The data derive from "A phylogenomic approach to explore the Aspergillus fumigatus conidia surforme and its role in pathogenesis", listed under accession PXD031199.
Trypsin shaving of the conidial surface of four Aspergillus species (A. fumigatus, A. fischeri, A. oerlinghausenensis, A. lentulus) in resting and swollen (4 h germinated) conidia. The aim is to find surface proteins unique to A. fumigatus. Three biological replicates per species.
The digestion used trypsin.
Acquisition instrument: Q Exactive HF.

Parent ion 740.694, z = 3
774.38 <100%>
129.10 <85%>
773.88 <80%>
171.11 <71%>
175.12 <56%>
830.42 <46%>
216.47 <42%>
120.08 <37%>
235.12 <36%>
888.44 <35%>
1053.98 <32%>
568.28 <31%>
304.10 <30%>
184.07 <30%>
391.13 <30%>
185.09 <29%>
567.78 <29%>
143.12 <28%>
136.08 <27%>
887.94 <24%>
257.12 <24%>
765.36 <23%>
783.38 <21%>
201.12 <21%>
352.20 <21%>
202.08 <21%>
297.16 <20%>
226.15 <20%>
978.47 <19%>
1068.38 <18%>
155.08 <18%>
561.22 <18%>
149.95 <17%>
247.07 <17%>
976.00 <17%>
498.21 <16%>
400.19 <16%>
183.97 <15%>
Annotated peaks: y1 +R = 175.12, y10 = 978.47, y11 2+ +R = 567.78, y15 2+ = 773.88, y16 2+ +L = 830.42, y17 2+ +D = 887.94, y21 2+ = 1053.98, b2 +IG = 171.11, b6 = 561.22, y4-NH3 = 400.19, y15-NH3 2+ = 765.36, b4-H2O = 297.16, a2 = 143.12, GSG-H2O internal = 184.07, GSG internal = 202.08, GMD internal = 304.10, SGMD internal = 391.13, y11 2+ iso1 = 568.28, y15 2+ iso1 = 774.38, y17 2+ iso1 = 888.44
Best candidate: IGSGMDLPSIDRSQTSSAAGNR
ID confidence: 90%
Modifications: none
Molecular formula: C88H150N30O35S
Theoretical neutral mass: 2219.0601 Da
Explained intensity: 61%
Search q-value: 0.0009